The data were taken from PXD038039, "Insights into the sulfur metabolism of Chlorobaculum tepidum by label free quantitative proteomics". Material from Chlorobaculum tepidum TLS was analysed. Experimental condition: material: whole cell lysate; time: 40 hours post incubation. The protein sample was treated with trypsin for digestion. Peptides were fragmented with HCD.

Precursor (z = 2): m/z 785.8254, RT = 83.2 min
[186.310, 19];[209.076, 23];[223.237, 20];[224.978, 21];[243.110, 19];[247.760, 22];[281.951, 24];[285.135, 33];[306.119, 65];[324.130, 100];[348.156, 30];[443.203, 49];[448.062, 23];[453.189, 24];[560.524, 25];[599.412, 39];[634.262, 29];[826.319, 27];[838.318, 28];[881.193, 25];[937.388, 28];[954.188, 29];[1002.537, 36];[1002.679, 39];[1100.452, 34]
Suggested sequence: ADHFYVDDENW(diox)K (toss-up)
Measured neutral mass: 1569.636 Da
What each peak is:
internal HF: 285.135
b3-H2O: 306.119
b3: 324.130
y2-NH3: 348.156
b4-H2O: 453.189
b5: 634.262
y6: 838.318
y7: 937.388
y8: 1100.452